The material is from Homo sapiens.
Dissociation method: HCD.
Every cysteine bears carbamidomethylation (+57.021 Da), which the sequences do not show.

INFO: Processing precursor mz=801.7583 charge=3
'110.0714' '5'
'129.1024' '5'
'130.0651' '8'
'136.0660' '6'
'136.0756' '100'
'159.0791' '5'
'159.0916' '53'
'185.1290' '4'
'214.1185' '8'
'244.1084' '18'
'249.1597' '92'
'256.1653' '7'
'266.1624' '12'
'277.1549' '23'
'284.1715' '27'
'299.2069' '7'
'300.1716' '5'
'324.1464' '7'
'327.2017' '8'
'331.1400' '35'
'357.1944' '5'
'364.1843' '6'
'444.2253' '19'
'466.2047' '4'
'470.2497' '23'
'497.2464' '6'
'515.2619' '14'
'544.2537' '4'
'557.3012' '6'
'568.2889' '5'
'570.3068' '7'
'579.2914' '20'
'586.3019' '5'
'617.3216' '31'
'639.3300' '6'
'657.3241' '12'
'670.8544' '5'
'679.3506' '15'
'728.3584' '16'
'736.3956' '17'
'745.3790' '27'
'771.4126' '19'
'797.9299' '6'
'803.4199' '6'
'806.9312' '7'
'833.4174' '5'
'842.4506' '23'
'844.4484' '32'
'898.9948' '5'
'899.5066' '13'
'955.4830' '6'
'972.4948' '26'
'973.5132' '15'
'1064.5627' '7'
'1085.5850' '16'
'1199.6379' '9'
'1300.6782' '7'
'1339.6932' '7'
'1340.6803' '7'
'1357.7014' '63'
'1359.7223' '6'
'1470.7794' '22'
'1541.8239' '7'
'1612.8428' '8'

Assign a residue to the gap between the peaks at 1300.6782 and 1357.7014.
The spacing comes out at 57.0232. That corresponds to glycine (G), residue mass 57.0215.

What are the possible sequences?
LYSGWLAAALGTNLQVQFWHK
Probability correct: 99%

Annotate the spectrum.
imm. H 110.0714 | y1-H2O 129.1024 | imm. Y 136.0756 | imm. W 159.0916 | int LA 185.1290 | int AAA 214.1185 | int GW 244.1084 | a2 249.1597 | int LAA 256.1653 | y2-H2O 266.1624 | b2 277.1549 | y2 284.1715 | int WL 300.1716 | int WH 324.1464 | int LAAA 327.2017 | int SGW 331.1400 | int GWL 357.1944 | b3 364.1843 | int SGWL 444.2253 | y3 470.2497 | y4 617.3216 | y11++ 679.3506 | y5-NH3 728.3584 | y5 745.3790 | y13++ 771.4126 | y14-H2O++ 797.9299 | y14++ 806.9312 | y15++ 842.4506 | y6 844.4484 | y16++ 898.9948 | y7-NH3 955.4830 | y7 972.4948 | y8 1085.5850 | y9 1199.6379 | y10 1300.6782 | y11-H2O 1339.6932 | y11-NH3 1340.6803 | y11 1357.7014 | y12 1470.7794 | y13 1541.8239 | y14 1612.8428

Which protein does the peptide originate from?
Deoxyribonuclease-2-alpha (DNASE2, O00115), residues 238 to 258.

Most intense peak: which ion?
The peak at m/z 136.0756 comes from imm. Y, that is, the immonium ion of tyrosine.